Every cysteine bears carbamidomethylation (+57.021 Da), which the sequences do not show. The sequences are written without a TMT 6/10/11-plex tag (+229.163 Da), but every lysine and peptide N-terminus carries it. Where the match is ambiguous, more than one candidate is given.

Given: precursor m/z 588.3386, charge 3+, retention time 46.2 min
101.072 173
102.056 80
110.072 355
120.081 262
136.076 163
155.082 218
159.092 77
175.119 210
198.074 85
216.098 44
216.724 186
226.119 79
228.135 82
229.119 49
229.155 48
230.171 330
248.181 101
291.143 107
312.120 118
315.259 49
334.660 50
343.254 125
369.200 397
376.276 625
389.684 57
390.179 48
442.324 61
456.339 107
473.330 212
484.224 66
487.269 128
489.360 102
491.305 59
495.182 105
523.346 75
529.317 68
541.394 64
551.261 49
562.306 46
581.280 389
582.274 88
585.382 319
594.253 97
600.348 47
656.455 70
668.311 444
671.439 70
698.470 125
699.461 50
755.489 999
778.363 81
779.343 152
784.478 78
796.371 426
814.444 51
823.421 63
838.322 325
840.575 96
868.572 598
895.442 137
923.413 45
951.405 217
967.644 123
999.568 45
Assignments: 101.072 = imm(Q) | 102.056 = imm(E) | 110.072 = imm(H) | 175.119 = y1 | 216.098 = int. QS | 228.135 = int. VQ | 230.171 = intact tag | 291.143 = y5^2+ | 315.259 = a1 | 334.660 = y6^2+ | 343.254 = b1 | 369.200 = y3 | 389.684 = y7-H2O^2+ | 390.179 = y7-NH3^2+ | 456.339 = b2 | 484.224 = y4 | 581.280 = y5 | 585.382 = b3 | 668.311 = y6 | 698.470 = b4 | 755.489 = b5 | 778.363 = y7-H2O | 779.343 = y7-NH3 | 796.371 = y7 | 840.575 = a6 | 868.572 = b6 | 895.442 = y8 | 967.644 = b7
Assignment: LLELGLVQSPDGHR
ID confidence: 99%
PTMs: only the fixed ones; Molecular formula: C75[13C]4H132N21[15N]O23; Mass error: -0.0 ppm; Intensity explained: 59%; Bond coverage: 12 of 13; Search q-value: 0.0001; Protein match: BPI fold-containing family A member 1 (Bpifa1, Q8K4I4); Protein positions: 132-145; Taxon: Rattus norvegicus; Precursor neutral mass: 1761.994 Da; Order not shown by the fragments: G12-H13

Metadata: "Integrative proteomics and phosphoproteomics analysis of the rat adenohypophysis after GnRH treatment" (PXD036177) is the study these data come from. The sample was taken from Rattus norvegicus. Conditions of this sample: material: adenohypophysis; multiplexed conditions: negative control and GnRH (gonadorelin) treated. The proteins underwent trypsin digestion. The instrument was Q Exactive HF, and the fragmentation method was HCD.